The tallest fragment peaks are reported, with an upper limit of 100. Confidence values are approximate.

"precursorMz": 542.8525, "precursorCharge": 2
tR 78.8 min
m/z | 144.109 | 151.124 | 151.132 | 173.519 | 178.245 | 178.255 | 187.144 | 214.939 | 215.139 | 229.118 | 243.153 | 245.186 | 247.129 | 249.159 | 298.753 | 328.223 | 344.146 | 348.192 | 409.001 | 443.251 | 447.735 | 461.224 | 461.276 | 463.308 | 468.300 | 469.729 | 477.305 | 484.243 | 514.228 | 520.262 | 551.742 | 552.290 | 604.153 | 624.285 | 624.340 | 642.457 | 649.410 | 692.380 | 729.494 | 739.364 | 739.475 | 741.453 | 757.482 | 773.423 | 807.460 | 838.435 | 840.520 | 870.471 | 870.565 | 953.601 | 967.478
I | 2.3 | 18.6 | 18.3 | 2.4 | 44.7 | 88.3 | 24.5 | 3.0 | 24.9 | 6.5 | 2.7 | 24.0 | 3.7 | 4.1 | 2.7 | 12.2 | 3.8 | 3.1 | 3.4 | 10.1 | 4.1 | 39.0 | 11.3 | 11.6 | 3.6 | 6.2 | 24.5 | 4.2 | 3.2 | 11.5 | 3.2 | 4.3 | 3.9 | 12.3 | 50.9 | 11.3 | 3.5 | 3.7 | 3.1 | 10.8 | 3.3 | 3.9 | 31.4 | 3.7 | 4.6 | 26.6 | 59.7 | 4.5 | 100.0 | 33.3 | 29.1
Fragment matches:
  245.19 y2 +LL
  642.46 y6
  757.48 y7 +D
  870.57 y8 +L
  215.14 b2 +TL
  328.22 b3 +L
  443.25 b4 +D
  741.45 b7 +GKL
  840.52 b8 +V
  953.60 b9 +L
  477.31 b9(2+)
  739.48 y7-H2O
  468.30 b9-H2O(2+)
  187.14 a2
  229.12 int LD
Suggested sequence: TLLDGKLVLL (confidence 99%)
Modified residues: none
Formula: C51H93N11O14
Calculated monoisotopic mass: 1083.6903 Da
Precursor mass error: +0.1 ppm
Intensity explained: 45%
Bond coverage: 6 of 9
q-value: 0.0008
From protein: RAS protein activator like-3 (RASAL3, Q86YV0)
Protein's organism: Homo sapiens
Residues whose order the peaks leave open: T1-L2, G5-L7

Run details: This one is from Homo sapiens. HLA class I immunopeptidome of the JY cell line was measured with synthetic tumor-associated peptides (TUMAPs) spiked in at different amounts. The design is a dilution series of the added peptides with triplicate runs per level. The experiment did not involve protease digestion of the sample. How were the ions fragmented? By CID.